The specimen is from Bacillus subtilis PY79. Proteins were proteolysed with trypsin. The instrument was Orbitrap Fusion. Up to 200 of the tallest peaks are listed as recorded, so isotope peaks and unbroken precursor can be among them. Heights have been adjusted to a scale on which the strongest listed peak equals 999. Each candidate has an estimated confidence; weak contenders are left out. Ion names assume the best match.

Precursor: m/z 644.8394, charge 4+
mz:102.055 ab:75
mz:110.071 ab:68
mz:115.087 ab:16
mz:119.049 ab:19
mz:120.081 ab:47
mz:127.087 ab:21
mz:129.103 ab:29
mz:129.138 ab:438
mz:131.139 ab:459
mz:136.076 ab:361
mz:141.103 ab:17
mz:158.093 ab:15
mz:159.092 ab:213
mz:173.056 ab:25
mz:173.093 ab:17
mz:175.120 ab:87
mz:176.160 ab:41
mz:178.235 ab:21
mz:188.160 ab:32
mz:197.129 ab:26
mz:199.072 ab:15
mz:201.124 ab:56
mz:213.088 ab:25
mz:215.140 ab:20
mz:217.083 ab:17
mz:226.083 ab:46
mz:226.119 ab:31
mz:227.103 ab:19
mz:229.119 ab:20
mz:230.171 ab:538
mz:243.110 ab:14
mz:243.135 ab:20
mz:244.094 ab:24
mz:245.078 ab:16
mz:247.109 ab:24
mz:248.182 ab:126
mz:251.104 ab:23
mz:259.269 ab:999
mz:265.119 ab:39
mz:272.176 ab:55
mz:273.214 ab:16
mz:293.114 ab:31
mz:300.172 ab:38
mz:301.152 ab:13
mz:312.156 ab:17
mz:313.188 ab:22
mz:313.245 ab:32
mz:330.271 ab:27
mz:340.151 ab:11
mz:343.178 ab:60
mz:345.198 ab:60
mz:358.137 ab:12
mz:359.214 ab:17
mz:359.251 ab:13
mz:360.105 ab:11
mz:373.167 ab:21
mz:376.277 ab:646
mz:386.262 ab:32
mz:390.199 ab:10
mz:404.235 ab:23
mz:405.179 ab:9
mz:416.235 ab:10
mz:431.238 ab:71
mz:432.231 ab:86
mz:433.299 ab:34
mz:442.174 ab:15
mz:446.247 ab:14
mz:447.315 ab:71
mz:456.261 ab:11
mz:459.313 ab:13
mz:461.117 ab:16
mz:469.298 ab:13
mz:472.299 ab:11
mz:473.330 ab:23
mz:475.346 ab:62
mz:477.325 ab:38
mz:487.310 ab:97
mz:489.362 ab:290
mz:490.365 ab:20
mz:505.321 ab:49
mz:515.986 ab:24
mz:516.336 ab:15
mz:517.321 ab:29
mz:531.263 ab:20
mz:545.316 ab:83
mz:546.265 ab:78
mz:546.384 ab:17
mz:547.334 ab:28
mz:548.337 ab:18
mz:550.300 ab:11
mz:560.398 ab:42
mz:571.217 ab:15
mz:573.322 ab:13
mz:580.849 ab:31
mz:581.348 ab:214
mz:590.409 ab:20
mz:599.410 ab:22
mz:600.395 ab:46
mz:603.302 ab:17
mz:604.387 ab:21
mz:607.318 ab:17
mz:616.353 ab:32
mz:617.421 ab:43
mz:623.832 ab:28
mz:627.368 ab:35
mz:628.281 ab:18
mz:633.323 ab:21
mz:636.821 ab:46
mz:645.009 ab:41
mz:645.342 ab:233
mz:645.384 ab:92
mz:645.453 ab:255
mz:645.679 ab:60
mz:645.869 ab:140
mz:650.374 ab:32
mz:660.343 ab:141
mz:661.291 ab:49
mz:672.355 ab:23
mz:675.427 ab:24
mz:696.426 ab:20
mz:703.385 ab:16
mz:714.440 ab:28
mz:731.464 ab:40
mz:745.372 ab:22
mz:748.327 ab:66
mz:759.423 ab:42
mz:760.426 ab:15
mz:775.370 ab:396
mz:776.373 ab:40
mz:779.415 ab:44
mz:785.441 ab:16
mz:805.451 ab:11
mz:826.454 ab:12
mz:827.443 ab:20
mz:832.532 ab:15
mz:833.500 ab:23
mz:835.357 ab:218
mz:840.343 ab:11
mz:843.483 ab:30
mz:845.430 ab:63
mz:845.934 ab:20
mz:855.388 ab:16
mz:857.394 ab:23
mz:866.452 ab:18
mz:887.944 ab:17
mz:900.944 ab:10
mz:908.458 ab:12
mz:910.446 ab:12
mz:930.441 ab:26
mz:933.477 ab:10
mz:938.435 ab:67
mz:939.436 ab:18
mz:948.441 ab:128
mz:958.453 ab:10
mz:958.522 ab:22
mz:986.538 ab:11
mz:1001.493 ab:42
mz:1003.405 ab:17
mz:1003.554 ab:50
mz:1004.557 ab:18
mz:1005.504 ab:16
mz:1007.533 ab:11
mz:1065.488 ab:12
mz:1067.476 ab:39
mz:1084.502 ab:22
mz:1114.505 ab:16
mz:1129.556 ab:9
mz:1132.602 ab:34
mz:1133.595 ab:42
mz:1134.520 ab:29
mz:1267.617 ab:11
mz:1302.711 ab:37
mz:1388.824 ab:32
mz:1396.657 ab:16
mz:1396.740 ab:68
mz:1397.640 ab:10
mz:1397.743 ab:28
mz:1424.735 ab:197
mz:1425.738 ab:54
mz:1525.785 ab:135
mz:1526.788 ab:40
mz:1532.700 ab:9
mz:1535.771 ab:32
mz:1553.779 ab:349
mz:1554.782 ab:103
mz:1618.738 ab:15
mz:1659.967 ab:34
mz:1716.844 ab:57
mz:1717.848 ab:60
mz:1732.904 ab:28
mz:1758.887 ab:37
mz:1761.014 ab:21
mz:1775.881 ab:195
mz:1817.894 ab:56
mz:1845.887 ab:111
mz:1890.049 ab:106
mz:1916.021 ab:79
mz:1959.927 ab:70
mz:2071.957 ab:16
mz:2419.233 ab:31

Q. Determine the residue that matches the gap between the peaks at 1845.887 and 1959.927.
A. The gap comes to 114.040. The residue that fits is asparagine (N), residue mass 114.043.

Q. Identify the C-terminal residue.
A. Lysine (K).

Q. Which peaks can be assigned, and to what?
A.
- 102.055: imm. E
- 129.138: tag reporter
- 131.139: tag reporter
- 136.076: imm. Y
- 230.171: whole tag
- 345.198: b1
- 359.251: y1-NH3
- 376.277: y1
- 404.235: a2
- 432.231: b2
- 489.362: y2
- 490.365: y2 iso1
- 517.321: a3
- 545.316: b3
- 599.410: y3-H2O
- 600.395: y3-NH3
- 616.353: int(EK(tmt)E)
- 617.421: y3
- 650.374: int(YEK(tmt))
- 660.343: b4
- 714.440: y4-NH3
- 731.464: y4
- 775.370: b5
- 776.373: b5 iso1
- 779.415: int(YEK(tmt)E)
- 843.483: y5-NH3
- 938.435: b6
- 939.436: b6 iso1
- 1067.476: b7
- 1396.740: a8
- 1397.743: a8 iso1
- 1424.735: b8
- 1425.738: b8 iso1
- 1525.785: a9
- 1526.788: a9 iso1
- 1535.771: b9-H2O
- 1553.779: b9
- 1554.782: b9 iso1
- 1716.844: b10
- 1717.848: b10 iso1
- 1817.894: a11
- 1845.887: b11
- 1959.927: b12

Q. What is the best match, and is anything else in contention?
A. (tmt)-DSIDDYEK(tmt)EYENQLK(tmt) - confident
Apparently also in the isolation window: (tmt)-EQANLFYEYEDER, 3+, precursor 645.64. Ions: y1 175.120, b4 672.355, b5 785.441, y6 840.343, y7 1003.405